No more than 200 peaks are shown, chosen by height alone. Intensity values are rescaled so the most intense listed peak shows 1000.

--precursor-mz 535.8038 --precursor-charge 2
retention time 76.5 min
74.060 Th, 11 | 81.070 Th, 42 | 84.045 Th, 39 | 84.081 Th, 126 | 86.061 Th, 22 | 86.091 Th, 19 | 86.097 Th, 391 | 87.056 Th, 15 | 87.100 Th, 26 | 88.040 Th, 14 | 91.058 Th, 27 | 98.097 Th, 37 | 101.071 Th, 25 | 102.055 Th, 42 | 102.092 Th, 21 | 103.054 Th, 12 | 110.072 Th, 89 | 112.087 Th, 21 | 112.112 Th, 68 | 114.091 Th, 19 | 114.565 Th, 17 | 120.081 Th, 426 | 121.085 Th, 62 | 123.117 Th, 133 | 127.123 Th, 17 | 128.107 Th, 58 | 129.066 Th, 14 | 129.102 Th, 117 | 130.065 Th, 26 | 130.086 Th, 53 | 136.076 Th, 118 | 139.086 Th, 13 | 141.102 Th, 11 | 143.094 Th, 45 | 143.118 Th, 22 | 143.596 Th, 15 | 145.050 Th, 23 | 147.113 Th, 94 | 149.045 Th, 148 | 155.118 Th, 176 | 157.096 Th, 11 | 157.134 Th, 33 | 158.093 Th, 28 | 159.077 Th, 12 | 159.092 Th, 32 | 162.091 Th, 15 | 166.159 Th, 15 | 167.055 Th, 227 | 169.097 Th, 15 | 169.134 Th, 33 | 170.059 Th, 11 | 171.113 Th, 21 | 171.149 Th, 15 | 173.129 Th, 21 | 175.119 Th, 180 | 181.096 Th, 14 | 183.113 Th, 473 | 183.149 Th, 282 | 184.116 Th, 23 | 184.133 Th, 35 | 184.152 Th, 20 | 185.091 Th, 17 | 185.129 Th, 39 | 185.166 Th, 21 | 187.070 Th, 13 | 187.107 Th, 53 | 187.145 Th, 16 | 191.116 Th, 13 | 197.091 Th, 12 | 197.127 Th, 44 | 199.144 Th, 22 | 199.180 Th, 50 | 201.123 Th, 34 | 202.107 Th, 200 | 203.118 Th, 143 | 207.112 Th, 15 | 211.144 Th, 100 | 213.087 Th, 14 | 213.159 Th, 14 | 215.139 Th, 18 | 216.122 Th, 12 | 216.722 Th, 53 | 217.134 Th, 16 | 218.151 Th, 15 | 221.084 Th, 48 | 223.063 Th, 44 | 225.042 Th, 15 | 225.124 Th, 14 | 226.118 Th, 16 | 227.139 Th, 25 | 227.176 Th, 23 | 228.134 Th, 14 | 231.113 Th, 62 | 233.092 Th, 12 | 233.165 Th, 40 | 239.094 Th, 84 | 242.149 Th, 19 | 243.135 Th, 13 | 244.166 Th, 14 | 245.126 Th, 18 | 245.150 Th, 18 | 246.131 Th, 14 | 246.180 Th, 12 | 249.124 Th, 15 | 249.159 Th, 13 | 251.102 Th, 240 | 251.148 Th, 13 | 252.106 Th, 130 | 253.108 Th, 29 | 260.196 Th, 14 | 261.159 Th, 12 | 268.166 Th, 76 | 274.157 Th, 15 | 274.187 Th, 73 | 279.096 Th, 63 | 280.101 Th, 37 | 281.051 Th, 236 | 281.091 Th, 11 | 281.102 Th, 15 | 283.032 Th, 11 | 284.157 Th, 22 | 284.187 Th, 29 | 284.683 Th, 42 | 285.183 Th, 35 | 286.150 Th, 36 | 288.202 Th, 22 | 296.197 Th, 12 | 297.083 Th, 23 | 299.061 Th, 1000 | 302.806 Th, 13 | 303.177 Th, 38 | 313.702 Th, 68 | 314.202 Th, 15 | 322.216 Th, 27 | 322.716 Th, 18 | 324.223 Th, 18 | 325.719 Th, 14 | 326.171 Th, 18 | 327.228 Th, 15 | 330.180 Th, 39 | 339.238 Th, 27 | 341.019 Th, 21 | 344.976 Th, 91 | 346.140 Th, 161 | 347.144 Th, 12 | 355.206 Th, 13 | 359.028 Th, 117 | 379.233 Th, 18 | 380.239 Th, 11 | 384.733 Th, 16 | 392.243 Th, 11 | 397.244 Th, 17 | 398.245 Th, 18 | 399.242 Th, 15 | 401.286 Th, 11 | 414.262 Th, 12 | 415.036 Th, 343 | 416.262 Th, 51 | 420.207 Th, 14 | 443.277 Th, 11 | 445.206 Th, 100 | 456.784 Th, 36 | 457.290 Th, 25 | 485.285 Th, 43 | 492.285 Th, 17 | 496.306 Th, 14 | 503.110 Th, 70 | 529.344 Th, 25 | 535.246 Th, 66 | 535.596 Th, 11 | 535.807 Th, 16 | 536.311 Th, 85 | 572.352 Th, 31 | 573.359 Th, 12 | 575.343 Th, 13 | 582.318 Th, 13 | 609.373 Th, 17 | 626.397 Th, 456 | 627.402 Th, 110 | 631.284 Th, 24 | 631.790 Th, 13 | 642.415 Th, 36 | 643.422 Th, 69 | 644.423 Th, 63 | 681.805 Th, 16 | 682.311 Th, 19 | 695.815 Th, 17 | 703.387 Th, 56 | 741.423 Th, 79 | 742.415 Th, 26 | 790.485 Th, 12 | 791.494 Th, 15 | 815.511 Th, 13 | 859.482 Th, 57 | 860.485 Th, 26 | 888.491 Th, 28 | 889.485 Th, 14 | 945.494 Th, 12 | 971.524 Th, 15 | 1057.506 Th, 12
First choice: (+26)-VGFDPILQR - high
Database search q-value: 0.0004
Taxon: Mus musculus
Observed mass: 1069.593 Da
Labelled peaks:
immonium Q-NH3	84.045
immonium L/I	86.097
immonium L/I+i	87.100
immonium D	88.040
a1	98.097
immonium Q	101.071
immonium R-NH3	112.087
immonium F	120.081
immonium F+i	121.085
a2	155.118
y1-NH3	158.093
y1	175.119
b2	183.113
b2+i	184.116
y2-NH3	286.150
y2	303.177
y5(2+)	313.702
y5(2+)+i	314.202
internal-DPI	326.171
b3	330.180
y3	416.262
b4	445.206
y4	529.344
y5-NH3	609.373
y5	626.397
y5+i	627.402
y6	741.423
y7	888.491

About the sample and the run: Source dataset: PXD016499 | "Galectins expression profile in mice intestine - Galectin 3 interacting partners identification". This one is from Mus musculus. Conditions of this sample: strain: C57BL/6; material: jejunum enterocytes. The proteins underwent trypsin digestion. Dissociation method: HCD.